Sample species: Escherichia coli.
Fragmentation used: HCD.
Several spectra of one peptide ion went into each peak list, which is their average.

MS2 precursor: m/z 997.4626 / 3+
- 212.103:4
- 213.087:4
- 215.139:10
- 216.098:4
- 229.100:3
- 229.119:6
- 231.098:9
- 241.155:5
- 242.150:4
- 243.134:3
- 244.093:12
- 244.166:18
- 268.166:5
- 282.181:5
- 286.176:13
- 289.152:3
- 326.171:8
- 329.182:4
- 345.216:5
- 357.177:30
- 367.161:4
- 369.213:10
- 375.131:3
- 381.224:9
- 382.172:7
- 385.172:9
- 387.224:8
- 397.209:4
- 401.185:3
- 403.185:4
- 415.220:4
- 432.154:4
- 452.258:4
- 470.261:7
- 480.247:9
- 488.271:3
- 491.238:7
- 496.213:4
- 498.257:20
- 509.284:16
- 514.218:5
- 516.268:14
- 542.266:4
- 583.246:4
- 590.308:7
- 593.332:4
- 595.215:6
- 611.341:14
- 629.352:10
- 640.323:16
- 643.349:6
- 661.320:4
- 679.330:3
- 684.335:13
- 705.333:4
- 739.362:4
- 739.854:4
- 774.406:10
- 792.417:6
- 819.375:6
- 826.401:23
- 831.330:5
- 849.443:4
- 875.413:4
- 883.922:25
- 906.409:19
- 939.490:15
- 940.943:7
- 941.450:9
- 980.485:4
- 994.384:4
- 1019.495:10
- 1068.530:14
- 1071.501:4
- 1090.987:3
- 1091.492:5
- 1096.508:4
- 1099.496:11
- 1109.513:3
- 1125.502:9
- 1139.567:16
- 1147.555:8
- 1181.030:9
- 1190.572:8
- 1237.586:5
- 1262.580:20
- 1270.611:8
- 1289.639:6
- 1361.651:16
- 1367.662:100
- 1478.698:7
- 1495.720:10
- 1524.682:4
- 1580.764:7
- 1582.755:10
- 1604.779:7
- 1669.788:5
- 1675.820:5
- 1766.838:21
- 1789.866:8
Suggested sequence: TALTELYGMEN[+0.9840]PSSQPMAELWMGAHPK - 99%
Mods: deamidation on N11
Monoisotopic mass: 2989.3660 Da
Bonds covered: 22 of 26
Protein: Mannose-6-phosphate isomerase (manA, P00946)
Position in protein: 17-43
Protein's organism: Escherichia coli
Stretches of unproven order: T1-L3, S14-Q15, P26-K27
Peak labels:
internal-N[+0.9840]P: 213.087
internal-LT: 215.139
internal-SQ: 216.098
internal-PM: 229.100
internal-TE: 231.098
internal-EL: 243.134
y2: 244.166
b3-H2O: 268.166
b3: 286.176
b4-H2O: 369.213
y3: 381.224
b4: 387.224
internal-ALTE: 415.220
y4: 452.258
a5: 488.271
b5-H2O: 498.257
y5: 509.284
b5: 516.268
internal-PMAEL: 542.266
b6-H2O: 611.341
b6: 629.352
y6: 640.323
y12²⁺: 684.335
y13-H2O²⁺: 739.362
y13-NH3²⁺: 739.854
b7-H2O: 774.406
b7: 792.417
y7: 826.401
b8: 849.443
y16-NH3²⁺: 875.413
y16²⁺: 883.922
y8: 939.490
b9: 980.485
y9: 1068.530
y20-H2O²⁺: 1090.987
y20-H2O²⁺+i: 1091.492
b10: 1109.513
y10: 1139.567
y11: 1270.611
y12: 1367.662
y13-NH3: 1478.698
y14: 1582.755
y15: 1669.788
y16: 1766.838